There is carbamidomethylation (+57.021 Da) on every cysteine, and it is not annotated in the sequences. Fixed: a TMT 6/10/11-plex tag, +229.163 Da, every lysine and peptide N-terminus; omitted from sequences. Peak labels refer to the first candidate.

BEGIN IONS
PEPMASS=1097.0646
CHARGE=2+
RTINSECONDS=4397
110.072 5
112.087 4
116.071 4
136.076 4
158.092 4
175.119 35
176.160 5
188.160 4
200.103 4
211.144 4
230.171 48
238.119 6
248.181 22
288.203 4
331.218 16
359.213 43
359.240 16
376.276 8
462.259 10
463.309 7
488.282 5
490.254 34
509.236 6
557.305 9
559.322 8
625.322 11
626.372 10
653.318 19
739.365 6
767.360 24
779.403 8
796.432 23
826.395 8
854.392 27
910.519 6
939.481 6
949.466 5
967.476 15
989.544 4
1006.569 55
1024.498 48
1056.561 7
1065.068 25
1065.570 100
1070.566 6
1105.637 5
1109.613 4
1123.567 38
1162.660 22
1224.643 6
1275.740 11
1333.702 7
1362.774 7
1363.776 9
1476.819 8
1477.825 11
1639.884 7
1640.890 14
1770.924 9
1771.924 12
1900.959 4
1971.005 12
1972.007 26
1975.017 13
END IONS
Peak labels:
y1 +R 175.119
y2 +I 288.203
y3 +A 359.240
y4 +E 488.282
y5 +A 559.322
y10 1070.566
b1 +E 359.213
b2 +M 490.254
b3 +Y 653.318
b4 +N 767.360
b5 +S 854.392
b6 +L 967.476
b7 +G 1024.498
b8 +V 1123.567
b10 +PL 1333.702
y1-NH3 158.092
y8-CH4SO 796.432
y10-CH4SO 1006.569
y11-CH4SO 1105.637
y12-CH4SO 1162.660
y13-CH4SO 1275.740
y14-CH4SO 1362.774
y15-CH4SO 1476.819
y16-CH4SO 1639.884
y17-CH4SO 1770.924
b6-H2O 949.466
a1 331.218
a2 462.259
a3 625.322
a4 739.365
a5 826.395
a6 939.481
p-CH4SO 2+ 1065.068
immonium R-NH3 112.087
immonium Y 136.076
intact tag 230.171
y14-CH4SO isotope 1363.776
y15-CH4SO isotope 1477.825
y16-CH4SO isotope 1640.890
y17-CH4SO isotope 1771.924
Proposed sequence: EMYNSLGVPLPGM(ox)AEAIR (98%)
Elemental formula: C93[13C]4H158N23[15N]O29S2 | Mass error: -1.2 ppm | Matched intensity: 70% | Order not shown by the fragments: P9-L10, P11-M13

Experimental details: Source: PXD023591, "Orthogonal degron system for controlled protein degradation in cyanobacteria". The biological source of the sample is Synechococcus elongatus PCC 7942 = FACHB-805. Acetone precipitation, TFE-assisted reduction/alkylation, trypsin/LysC digestion, C18 StageTip cleanup, TMT labelling and pooling; nanoLC C18 125-min gradient on Q Exactive HF-X, top-15 HCD DDA. Sample conditions: strain: PCC 7942; method: TMT labelling, nanoLC-MS/MS Q Exactive HF-X, HCD DDA; mixed conditions: uninduced, 2 h induced, 4 h induced degron system (3 replicates each). The sample was digested using trypsin.